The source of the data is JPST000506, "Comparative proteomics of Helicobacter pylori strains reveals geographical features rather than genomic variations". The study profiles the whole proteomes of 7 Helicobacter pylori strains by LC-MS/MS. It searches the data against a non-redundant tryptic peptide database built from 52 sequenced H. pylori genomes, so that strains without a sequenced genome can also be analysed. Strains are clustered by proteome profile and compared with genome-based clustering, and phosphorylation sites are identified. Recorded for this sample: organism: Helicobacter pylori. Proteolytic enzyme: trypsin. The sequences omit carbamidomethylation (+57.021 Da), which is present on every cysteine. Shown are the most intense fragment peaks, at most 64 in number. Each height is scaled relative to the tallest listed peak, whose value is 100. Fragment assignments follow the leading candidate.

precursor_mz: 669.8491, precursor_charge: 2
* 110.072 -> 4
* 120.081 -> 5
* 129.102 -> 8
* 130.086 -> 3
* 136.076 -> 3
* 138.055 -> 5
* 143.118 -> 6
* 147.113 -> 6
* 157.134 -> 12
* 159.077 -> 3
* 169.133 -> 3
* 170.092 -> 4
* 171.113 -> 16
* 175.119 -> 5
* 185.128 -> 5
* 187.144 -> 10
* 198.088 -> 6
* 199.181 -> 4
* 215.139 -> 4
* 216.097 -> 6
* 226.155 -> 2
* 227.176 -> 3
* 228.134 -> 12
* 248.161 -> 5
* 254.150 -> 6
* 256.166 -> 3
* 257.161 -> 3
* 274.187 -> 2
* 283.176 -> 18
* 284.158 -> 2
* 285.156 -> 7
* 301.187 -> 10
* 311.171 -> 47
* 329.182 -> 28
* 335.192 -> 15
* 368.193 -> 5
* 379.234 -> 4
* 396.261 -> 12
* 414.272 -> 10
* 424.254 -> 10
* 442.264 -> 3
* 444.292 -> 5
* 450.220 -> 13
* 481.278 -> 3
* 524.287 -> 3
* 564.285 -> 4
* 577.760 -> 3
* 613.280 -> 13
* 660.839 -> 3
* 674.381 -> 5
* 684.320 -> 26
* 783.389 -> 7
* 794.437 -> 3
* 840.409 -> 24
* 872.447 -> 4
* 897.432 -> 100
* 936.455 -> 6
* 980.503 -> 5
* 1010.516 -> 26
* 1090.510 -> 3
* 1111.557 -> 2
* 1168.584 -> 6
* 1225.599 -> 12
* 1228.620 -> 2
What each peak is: y1+ +K 147.113, y2+ +T 248.161, y3+ +S 335.192, y4+ +D 450.220, y5+ +Y 613.280, y6+ +A 684.320, y7+ +V 783.389, y8+ +G 840.409, y9+ +G 897.432, y10+ +L 1010.516, y11+ +T 1111.557, y12+ +G 1168.584, y13+ +G 1225.599, b2+ +IG 171.113, b3+ +G 228.134, b4+ +T 329.182, b5+ +L 442.264, y1-H2O+ 129.102, y1-NH3+ 130.086, b4-H2O+ 311.171, b5-H2O+ 424.254, b6-H2O+ 481.278, a2+ 143.118, a4+ 301.187, a5+ 414.272, parent-H2O++ 660.839, internal-GT 159.077, internal-TL-CO 187.144, internal-GGT-H2O 198.088, internal-TL 215.139, internal-GGT 216.097, internal-GGVA 285.156, Imm-Y 136.076
Suggested sequence: IGGTLGGVAYDSTK
Confidence in the match: very high
Cleavages seen: 13 of 13; Protein match: Outer membrane beta-barrel protein HofB (BB432_02415, A0AAX0RIZ1); Protein positions: 89-102; Protein's organism: Helicobacter pylori; Measured neutral mass: 1337.684 Da; Order not fixed by the main ion series: none